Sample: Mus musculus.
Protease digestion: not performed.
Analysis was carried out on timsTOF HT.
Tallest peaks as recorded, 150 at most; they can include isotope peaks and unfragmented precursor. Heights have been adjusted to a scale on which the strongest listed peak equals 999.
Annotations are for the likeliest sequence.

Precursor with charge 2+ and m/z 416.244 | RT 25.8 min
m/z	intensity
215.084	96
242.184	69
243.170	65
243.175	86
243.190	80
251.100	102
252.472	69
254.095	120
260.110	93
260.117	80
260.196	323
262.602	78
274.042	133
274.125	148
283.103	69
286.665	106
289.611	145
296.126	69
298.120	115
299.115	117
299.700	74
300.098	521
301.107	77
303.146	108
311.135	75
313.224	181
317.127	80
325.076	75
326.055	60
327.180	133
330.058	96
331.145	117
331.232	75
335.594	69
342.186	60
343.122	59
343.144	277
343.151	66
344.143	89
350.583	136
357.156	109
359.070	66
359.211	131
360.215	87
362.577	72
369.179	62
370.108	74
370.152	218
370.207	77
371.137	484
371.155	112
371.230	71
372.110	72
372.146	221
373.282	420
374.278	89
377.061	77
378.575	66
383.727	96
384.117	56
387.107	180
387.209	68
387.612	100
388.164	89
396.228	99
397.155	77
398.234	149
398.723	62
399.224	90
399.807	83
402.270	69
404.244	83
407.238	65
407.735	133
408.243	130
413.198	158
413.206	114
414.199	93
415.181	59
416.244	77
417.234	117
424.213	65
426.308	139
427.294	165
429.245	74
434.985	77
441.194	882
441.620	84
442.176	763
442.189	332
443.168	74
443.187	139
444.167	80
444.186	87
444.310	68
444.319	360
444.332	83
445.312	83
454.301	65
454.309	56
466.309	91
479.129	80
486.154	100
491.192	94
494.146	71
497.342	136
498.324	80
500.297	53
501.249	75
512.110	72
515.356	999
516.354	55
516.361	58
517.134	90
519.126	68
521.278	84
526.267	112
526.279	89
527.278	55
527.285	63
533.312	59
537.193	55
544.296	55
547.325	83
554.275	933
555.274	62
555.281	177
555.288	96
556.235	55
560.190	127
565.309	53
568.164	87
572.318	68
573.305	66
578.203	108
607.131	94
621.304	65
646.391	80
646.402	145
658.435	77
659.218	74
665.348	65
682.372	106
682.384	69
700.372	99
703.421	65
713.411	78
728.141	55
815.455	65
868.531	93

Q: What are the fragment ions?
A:
| m/z | ion |
|---|---|
| 260.196 | y2 +KL |
| 373.282 | y3 +L |
| 444.319 | y4 +A |
| 515.356 | y5 +A |
| 646.391 | y6 +M |
| 703.421 | y7 +G |
| 317.127 | b3 +QGM |
| 388.164 | b4 +A |
| 700.372 | b7 +ALK |
| 242.184 | y2-H2O |
| 243.175 | y2-NH3 |
| 426.308 | y4-H2O |
| 427.294 | y4-NH3 |
| 498.324 | y5-NH3 |
| 299.115 | b3-H2O |
| 300.098 | b3-NH3 |
| 370.152 | b4-H2O |
| 371.137 | b4-NH3 |
| 441.194 | b5-H2O |
| 442.176 | b5-NH3 |
| 554.275 | b6-H2O |
| 682.372 | b7-H2O |
| 342.186 | b7-NH3++ |
| 407.238 | precursor-H2O++ |
| 407.735 | precursor-NH3++ |
| 416.244 | precursor++ |
| 313.224 | int(ALK) |
| 331.145 | int(GMAA) |
| 371.155 | b4-H2O 13C |
| 516.361 | y5 13C |
| 555.274 | b6-H2O 13C |
| 555.281 | b6-H2O 13C |

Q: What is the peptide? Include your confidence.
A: QGMAALKL
Confidence in the match: 0.99

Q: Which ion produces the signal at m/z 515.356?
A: It is y5 at m/z 515.356: the last 5 residues (AALKL), charge 1+.

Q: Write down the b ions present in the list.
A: b3, b4 and b7.

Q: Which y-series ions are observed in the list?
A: y2, y3, y4, y5, y6 and y7.

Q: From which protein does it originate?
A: YTH domain-containing family protein 2 (Ythdf2, Q91YT7), residues 187 to 194.